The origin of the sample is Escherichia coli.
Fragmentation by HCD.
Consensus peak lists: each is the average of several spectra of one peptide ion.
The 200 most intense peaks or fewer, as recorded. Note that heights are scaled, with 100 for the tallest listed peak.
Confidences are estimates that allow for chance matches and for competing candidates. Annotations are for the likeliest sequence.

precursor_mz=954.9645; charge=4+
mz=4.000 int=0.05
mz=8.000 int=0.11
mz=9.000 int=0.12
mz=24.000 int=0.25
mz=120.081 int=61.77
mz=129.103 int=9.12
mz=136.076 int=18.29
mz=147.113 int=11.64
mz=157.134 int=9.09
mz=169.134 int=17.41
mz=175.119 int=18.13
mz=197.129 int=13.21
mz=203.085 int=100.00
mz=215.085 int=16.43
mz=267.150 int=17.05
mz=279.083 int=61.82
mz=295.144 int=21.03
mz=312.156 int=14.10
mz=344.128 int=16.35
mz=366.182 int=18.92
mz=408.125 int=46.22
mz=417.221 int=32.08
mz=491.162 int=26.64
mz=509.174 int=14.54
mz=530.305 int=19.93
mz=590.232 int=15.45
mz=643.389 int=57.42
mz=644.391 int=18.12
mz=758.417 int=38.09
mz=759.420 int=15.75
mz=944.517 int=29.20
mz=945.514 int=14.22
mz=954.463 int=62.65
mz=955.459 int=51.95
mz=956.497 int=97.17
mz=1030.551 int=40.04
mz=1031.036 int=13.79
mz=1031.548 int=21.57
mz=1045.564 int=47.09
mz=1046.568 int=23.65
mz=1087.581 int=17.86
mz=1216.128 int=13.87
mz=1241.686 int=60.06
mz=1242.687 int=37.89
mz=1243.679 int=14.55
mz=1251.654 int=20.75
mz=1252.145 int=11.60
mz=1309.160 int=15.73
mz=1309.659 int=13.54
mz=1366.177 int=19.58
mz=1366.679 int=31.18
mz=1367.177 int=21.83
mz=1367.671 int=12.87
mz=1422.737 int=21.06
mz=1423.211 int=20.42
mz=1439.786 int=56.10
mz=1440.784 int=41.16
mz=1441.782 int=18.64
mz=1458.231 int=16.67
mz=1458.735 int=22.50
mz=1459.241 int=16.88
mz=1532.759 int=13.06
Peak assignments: 175.12 = y1 +R; 417.22 = y4 +GQG; 530.31 = y5 +L; 643.39 = y6 +L; 758.42 = y7 +D; 944.52 = y9 +SV; 1045.56 = y10 +T; 1241.69 = y12 +PV; 1439.79 = y14 +PT; 1366.18 = y25(2+); 1458.23 = y27(2+) +AL; 279.08 = b2 +M[+15.9949]M; 408.13 = b3 +E; 509.17 = b4 +T; 215.09 = b2-CH4SO; 344.13 = b3-CH4SO; 491.16 = b4-H2O; 590.23 = b5-H2O; 169.13 = internal PV-CO; 197.13 = internal PV; 267.15 = internal FF-CO; 295.14 = internal FF; 366.18 = internal FFA; 120.08 = imm(F); 644.39 = y6 isotope; 759.42 = y7 isotope; 945.51 = y9 isotope; 1046.57 = y10 isotope; 1242.69 = y12 isotope; 1243.68 = y12 2nd isotope; 1366.68 = y25(2+) isotope; 1367.18 = y25(2+) 2nd isotope; 1367.67 = y25(2+) 3rd isotope; 1440.78 = y14 isotope; 1441.78 = y14 2nd isotope; 1458.74 = y27(2+) isotope; 1459.24 = y27(2+) 2nd isotope
Best candidate: M[+15.9949]METVFFALDDAEQLFAHHQPTPVTSVDLLGQGR (0.60) / MM[+15.9949]ETVFFALDDAEQLFAHHQPTPVTSVDLLGQGR (0.30)